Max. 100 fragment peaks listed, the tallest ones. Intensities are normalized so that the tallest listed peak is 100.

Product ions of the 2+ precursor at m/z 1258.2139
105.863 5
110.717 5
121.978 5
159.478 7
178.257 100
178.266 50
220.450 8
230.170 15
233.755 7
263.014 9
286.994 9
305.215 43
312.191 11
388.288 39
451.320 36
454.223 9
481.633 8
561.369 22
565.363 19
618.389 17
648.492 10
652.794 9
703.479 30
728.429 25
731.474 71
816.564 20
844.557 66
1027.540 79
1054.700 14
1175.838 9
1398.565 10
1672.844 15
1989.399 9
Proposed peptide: K[TMTpro]QGLLPLTFADPSDYNK[TMTpro] [95%]
Precursor error: +6.1 ppm
Matched intensity: 57%
Cleavages seen: 9 of 16
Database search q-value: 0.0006
Taxon: Mus musculus
Measured neutral mass: 2514.413 Da
Stretches of unproven order: K1-Q2, P6-L7, T8-D11, P12-D14
Fragment ions:
1027.540  y6
731.474  b4
844.557  b5
305.215  tag ion
451.320  y1
703.479  a4
728.429  y3
561.369  b2
816.564  a5
565.363  y2
618.389  b3
1054.700  b7
312.191  internal-PLT

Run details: The sample under study is from Mus musculus. Digestion protease: trypsin. Which instrument and fragmentation? Orbitrap Fusion Lumos and HCD.